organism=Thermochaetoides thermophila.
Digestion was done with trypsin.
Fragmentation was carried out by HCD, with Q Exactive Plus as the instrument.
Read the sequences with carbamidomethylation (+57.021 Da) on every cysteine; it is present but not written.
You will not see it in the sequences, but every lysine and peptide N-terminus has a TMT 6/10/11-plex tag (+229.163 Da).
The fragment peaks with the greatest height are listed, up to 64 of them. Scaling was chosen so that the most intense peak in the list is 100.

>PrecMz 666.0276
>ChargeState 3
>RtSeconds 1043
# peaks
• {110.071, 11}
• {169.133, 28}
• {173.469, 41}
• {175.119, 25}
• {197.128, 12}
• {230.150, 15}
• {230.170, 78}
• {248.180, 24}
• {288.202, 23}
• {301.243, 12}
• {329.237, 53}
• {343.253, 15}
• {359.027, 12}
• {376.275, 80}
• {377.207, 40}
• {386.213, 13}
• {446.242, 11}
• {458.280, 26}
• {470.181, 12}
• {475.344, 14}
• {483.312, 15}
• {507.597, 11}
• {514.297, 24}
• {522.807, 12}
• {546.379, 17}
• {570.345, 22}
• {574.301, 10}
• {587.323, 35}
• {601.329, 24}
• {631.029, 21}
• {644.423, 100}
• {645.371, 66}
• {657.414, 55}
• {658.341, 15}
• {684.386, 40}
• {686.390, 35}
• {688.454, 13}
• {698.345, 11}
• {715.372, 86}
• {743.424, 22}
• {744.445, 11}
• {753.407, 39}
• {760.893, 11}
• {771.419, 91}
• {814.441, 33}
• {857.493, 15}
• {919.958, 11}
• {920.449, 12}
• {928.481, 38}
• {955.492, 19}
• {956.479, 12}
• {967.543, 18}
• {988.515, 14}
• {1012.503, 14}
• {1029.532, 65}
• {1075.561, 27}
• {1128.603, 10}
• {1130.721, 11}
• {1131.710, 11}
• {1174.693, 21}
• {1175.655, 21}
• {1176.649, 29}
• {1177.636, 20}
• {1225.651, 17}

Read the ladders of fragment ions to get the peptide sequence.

The precursor ion at m/z 666.0276 carries charge 3+, so its neutral mass is 1995.061 Da.

y ions in order from the C-terminus, measured from water plus a proton (19.018):
y1 175.119: +156.101 = R
y2 288.202: +113.083 = L/I
y4 514.297: +226.095 = possibly E + P
y5 601.329: +87.032 = S
y6 715.372: +114.043 = N
y7 814.441: +99.069 = V
y8 928.481: +114.040 = N
y9 1029.532: +101.051 = T
y10 1128.603: +99.071 = V
y11 1225.651: +97.048 = P
Step from the final y ion to the whole peptide (MH+): 770.42 = residues left unassigned

b fragments, read from the N-terminus, starting with one proton (1.007):
b1 329.237: +328.230 = V with the terminal +229.16
b3 483.312: +154.075 = possibly G + P
b4 570.345: +87.033 = S
b5 684.386: +114.041 = N
b6 771.419: +87.033 = S
b8 967.543: +196.124 = possibly P + V

That gives V{154.075}SNSPVTNVNS{226.095}LR; these steps do not settle the rest. Any L could be I.

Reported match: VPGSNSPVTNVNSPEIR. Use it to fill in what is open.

- PG: calculated 154.074, observed 154.075
- PE: calculated 226.095, observed 226.095
Peptide mass: 1995.059 Da (calculated).

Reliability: 0.99
Matched peaks: y1 = 175.119 | tag ion = 230.170 | y2 = 288.202 | a1 = 301.243 | b1 = 329.237 | b3 = 483.312 | y4 = 514.297 | b4 = 570.345 | y5 = 601.329 | b5 = 684.386 | y6-NH3 = 698.345 | y6 = 715.372 | a6 = 743.424 | b6-H2O = 753.407 | b6 = 771.419 | y7 = 814.441 | y8 = 928.481 | b8 = 967.543 | y9-NH3 = 1012.503 | y9 = 1029.532 | y10 = 1128.603 | y11 = 1225.651